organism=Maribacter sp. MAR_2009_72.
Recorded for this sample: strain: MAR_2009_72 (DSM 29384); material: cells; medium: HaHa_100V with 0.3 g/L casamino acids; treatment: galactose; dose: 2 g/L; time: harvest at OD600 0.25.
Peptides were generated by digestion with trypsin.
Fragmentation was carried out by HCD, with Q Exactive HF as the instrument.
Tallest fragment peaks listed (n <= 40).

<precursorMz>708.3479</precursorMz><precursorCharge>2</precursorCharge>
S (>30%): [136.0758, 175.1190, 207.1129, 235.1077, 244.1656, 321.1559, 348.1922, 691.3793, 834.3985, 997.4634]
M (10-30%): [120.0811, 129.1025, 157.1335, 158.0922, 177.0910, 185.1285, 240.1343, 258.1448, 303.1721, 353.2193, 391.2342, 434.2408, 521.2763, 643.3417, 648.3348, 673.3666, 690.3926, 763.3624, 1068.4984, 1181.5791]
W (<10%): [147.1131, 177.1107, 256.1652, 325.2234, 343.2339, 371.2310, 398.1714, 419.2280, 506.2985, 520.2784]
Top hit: YALAYADGAEFPK [secure, 99%]
Error: +3.1 ppm
Intensity explained: 62%
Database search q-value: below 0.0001
Observed mass: 1414.681 Da
Peak identities: imm F (120.0811), y1-18 (129.1025), imm Y (136.0758), y1 (147.1131), int AL-28 (157.1335), int AL (185.1285), a2 (207.1129), b2 (235.1077), y2 (244.1656), int ALA (256.1652), b3 (348.1922), y3 (391.2342), b4 (419.2280), y4 (520.2784), y6 (648.3348), y7 (763.3624), y8 (834.3985), y9 (997.4634), y10 (1068.4984), y11 (1181.5791)